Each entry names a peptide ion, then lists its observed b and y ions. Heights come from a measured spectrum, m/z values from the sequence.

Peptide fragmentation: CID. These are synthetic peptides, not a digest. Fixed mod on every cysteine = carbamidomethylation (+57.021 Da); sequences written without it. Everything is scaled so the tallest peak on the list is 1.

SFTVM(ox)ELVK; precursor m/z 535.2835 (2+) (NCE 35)
235.108/0.22 "b2"
246.181/0.06 "y2"
318.175/0.02 "y5 2+"
336.155/0.08 "b3"
359.265/0.01 "y3"
367.709/0.01 "y6 2+"
418.233/0.19 "y7 2+"
435.224/0.02 "b4"
488.308/0.05 "y4"
491.768/0.03 "y8 2+"
582.259/0.02 "b5"
635.343/0.19 "y5"
711.302/0.01 "b6"
734.412/0.20 "y6"
824.386/0.05 "b7"
835.459/1.00 "y7"
923.454/0.12 "b8"
982.528/0.01 "y8"

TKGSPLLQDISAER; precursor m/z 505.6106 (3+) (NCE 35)
152.584/0.01 "y2 2+"
175.119/0.03 "y1"
188.103/0.01 "y3 2+"
230.150/0.10 "b2"
231.619/0.02 "y4 2+"
236.132/0.01 "b5 2+"
287.171/0.01 "b3"
288.161/0.05 "y5 2+"
292.674/0.02 "b6 2+"
304.162/0.09 "y2"
345.674/0.05 "y6 2+"
349.216/0.27 "b7 2+"
374.203/0.22 "b4"
375.199/0.33 "y3"
409.704/0.31 "y7 2+"
413.245/0.34 "b8 2+"
462.231/1.00 "y4"
466.246/0.14 "y8 2+"
470.759/0.29 "b9 2+"
471.256/0.17 "b5"
522.788/0.01 "y9 2+"
527.301/0.39 "b10 2+"
571.314/0.52 "y10 2+"
575.315/0.28 "y5"
584.340/0.27 "b6"
606.335/0.07 "b12 2+"
614.830/0.01 "y11 2+"
643.341/0.08 "y12 2+"
670.856/0.07 "b13 2+"
690.342/0.54 "y6"
697.424/0.28 "b7"
818.400/0.21 "y7"
825.483/0.07 "b8"
931.484/0.02 "y8"
940.510/0.08 "b9"
1044.568/0.01 "y9"
1053.594/0.01 "b10"

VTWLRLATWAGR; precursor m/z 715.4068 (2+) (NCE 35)
201.123/0.01 "b2"
232.140/0.05 "y2"
303.178/0.10 "y3"
331.174/0.01 "y6 2+"
385.240/0.04 "b6 2+"
387.203/0.04 "b3"
420.758/0.01 "b7 2+"
465.767/0.07 "y8 2+"
471.282/0.03 "b8 2+"
489.257/0.24 "y4"
500.287/0.04 "b4"
522.309/0.17 "y9 2+"
564.322/0.05 "b9 2+"
590.305/0.48 "y5"
599.840/0.02 "b10 2+"
615.349/0.29 "y10 2+"
628.351/0.10 "b11 2+"
656.388/0.47 "b5"
661.342/0.63 "y6"
665.873/0.14 "y11 2+"
769.472/0.11 "b6"
774.426/1.00 "y7"
840.509/0.35 "b7"
930.527/0.04 "y8"
941.557/0.27 "b8"
1043.611/0.01 "y9"
1127.636/0.29 "b9"
1198.673/0.32 "b10"
1229.690/0.03 "y10"
1255.695/0.47 "b11"
1330.738/0.01 "y11"

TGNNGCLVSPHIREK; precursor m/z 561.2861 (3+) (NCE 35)
159.076/0.01 "b2"
216.632/0.01 "y3 2+"
273.119/0.04 "b3"
273.174/0.04 "y4 2+"
276.155/0.01 "y2"
341.703/0.15 "y5 2+"
387.162/0.12 "b4"
390.230/0.15 "y6 2+"
432.257/0.04 "y3"
433.746/0.60 "y7 2+"
444.184/0.04 "b5"
483.280/0.25 "y8 2+"
539.822/0.29 "y9 2+"
545.341/0.08 "y4"
569.259/0.01 "b11 2+"
604.214/0.03 "b6"
619.837/0.24 "y10 2+"
625.801/0.02 "b12 2+"
648.348/0.89 "y11 2+"
682.399/0.04 "y5"
703.852/0.05 "b13 2+"
705.370/0.62 "y12 2+"
717.298/0.05 "b7"
762.391/1.00 "y13 2+"
768.373/0.10 "b14 2+"
779.452/0.06 "y6"
790.902/0.47 "y14 2+"
816.367/0.03 "b8"
866.484/0.06 "y7"
903.399/0.03 "b9"
965.553/0.01 "y8"
1000.452/0.01 "b10"
1078.637/0.01 "y9"
1137.511/0.01 "b11"

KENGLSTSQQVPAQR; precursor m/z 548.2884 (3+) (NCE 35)
175.119/0.03 "y1"
215.108/0.01 "b4 2+"
236.137/0.13 "y4 2+"
258.145/0.02 "b2"
285.672/0.04 "y5 2+"
303.178/0.01 "y2"
315.166/0.01 "b6 2+"
349.701/0.03 "y6 2+"
372.188/0.01 "b3"
374.215/0.04 "y3"
409.206/0.02 "b8 2+"
413.730/0.04 "y7 2+"
429.209/0.12 "b4"
457.246/0.04 "y8 2+"
471.267/1.00 "y4"
473.235/0.13 "b9 2+"
507.770/0.03 "y9 2+"
537.265/0.42 "b10 2+"
542.293/0.44 "b5"
570.336/0.18 "y5"
586.799/0.77 "b11 2+"
607.828/0.01 "y11 2+"
629.325/0.06 "b6"
635.325/0.01 "b12 2+"
636.339/0.03 "y12 2+"
693.360/0.06 "y13 2+"
698.394/0.12 "y6"
730.373/0.03 "b7"
734.873/0.04 "b14 2+"
757.882/0.22 "y14 2+"
817.405/0.09 "b8"
826.453/0.01 "y7"
913.485/0.01 "y8"
945.464/0.03 "b9"
1014.533/0.01 "y9"
1073.522/0.02 "b10"
1172.591/0.05 "b11"

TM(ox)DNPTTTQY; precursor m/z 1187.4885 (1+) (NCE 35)
364.117/0.01 "b3"
411.187/0.01 "y3"
478.160/0.08 "b4"
512.235/0.05 "y4"
575.213/0.04 "b5"
613.283/0.02 "y5"
676.261/0.28 "b6"
710.336/1.00 "y6"
777.308/0.45 "b7"
824.378/0.33 "y7"
878.356/0.47 "b8"
939.405/0.05 "y8"
1006.415/0.95 "b9"
1086.441/0.01 "y9"